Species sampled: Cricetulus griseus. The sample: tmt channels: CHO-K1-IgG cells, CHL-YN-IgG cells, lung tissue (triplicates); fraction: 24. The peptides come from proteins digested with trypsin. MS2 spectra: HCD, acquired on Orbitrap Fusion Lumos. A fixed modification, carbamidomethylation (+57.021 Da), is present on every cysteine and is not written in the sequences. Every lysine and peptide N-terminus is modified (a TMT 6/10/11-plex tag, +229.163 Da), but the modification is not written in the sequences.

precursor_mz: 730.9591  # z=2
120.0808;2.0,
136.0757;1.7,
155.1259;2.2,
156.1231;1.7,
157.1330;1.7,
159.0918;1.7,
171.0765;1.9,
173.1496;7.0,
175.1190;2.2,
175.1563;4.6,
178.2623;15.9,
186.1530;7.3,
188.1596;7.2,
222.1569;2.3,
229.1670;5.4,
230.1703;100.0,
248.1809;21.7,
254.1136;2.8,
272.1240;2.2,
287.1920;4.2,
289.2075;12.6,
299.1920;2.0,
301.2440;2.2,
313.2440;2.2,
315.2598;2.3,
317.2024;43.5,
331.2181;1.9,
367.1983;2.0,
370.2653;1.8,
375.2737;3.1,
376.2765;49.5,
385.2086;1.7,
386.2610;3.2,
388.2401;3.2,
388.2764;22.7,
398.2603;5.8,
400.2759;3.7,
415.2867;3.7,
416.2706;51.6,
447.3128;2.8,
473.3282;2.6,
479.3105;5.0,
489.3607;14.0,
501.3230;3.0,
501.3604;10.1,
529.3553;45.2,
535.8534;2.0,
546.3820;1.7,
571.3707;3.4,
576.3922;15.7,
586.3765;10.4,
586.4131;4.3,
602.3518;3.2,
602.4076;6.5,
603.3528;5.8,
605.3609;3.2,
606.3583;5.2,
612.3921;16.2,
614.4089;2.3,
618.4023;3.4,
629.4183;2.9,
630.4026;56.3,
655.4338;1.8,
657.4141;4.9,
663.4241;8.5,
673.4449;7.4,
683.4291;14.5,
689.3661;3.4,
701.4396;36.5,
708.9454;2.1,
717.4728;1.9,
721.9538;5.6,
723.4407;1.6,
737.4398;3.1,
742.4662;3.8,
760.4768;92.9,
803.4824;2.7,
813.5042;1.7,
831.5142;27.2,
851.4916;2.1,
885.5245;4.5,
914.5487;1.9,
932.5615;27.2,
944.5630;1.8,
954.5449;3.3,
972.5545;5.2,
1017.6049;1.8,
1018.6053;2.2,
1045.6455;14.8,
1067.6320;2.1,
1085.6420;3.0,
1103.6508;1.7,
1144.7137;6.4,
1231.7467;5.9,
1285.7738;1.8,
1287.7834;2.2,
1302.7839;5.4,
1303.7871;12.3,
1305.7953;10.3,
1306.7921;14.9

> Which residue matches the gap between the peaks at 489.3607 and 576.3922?
A residue mass of 87.0320, that of serine (S), matches the observed gap of 87.0315.

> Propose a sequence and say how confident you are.
SVLTAPSSLK
Confidence: near certain, 99%

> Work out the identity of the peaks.
- 230.17: cleaved tag
- 254.11: int. PSS-H2O
- 272.12: int. PSS
- 289.21: a1
- 317.20: b1
- 376.28: y1
- 385.21: int. PSSL
- 388.28: a2
- 398.26: b2-H2O
- 416.27: b2
- 489.36: y2
- 501.36: a3
- 529.36: b3
- 576.39: y3
- 602.41: a4
- 612.39: b4-H2O
- 630.40: b4
- 663.42: y4
- 673.44: a5
- 683.43: b5-H2O
- 701.44: b5
- 721.95: p-H2O^2
- 742.47: y5-H2O
- 760.48: y5
- 813.50: y6-H2O
- 831.51: y6
- 885.52: b7
- 914.55: y7-H2O
- 932.56: y7
- 944.56: a8
- 954.54: b8-H2O
- 972.55: b8
- 1045.65: y8
- 1067.63: b9-H2O
- 1085.64: b9
- 1144.71: y9